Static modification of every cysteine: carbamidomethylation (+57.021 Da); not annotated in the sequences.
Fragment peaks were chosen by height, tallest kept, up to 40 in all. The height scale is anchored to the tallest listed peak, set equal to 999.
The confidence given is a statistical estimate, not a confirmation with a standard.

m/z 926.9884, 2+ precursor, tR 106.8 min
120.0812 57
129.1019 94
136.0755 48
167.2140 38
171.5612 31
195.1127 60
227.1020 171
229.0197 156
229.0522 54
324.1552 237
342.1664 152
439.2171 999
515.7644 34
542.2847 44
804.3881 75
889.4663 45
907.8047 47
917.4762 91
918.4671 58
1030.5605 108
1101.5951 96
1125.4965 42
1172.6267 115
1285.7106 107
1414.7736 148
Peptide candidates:
1) KNVFDEAILAALEPPEP - 99%
Formula: C85H133N19O27 | Error: +0.2 ppm | Explained intensity: 80% | Bond coverage: 8 of 16 | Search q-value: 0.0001 | Source protein: Cell division control protein 42 homolog (CDC42, P60953) | Position in protein: 166-182 | Measured neutral mass: 1851.962 Da | Stretches of unproven order: K1-A7, P15-P17
Peaks accounted for: 120.08 Imm-F, 195.11 int(PP), 227.10 y2-18, 324.16 y3-18, 342.17 y3, 439.22 y4, 804.39 b7, 917.48 b8, 918.47 parent-17^2, 1030.56 b9, 1101.60 b10, 1172.63 b11, 1285.71 b12, 1414.77 b13

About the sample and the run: Sample organism: Homo sapiens. Sample conditions: material: frontal cortex; clinical group: Alzheimer's disease. Proteins were cut into peptides with Lys-N. Mass spectrometer Orbitrap Eclipse, fragmentation HCD.